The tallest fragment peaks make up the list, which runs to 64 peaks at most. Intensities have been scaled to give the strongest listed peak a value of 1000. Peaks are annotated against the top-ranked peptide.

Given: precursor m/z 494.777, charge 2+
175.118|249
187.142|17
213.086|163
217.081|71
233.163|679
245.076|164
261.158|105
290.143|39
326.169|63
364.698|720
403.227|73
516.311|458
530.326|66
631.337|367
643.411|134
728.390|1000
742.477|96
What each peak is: 175.118 -> y1 +R, 290.143 -> y2 +D, 403.227 -> y3 +I, 516.311 -> y4 +L, 631.337 -> y5 +D, 728.390 -> y6 +P, 364.698 -> y6^2, 261.158 -> b2 +FL, 233.163 -> a2, 213.086 -> int. PD, 326.169 -> int. LPD
Best hit: FLPDLIDR
Match probability: 0.99
Not ruled out: none
Modified residues: none; Chemical formula: C46H73N11O13; Explained intensity: 88%; Observed mass: 987.539 Da

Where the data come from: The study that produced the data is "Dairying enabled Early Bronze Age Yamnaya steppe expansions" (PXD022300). Experimental condition: organism: Homo sapiens; material: dental calculus (ancient). The protein sample was treated with trypsin for digestion. Acquisition was done on Q Exactive HF.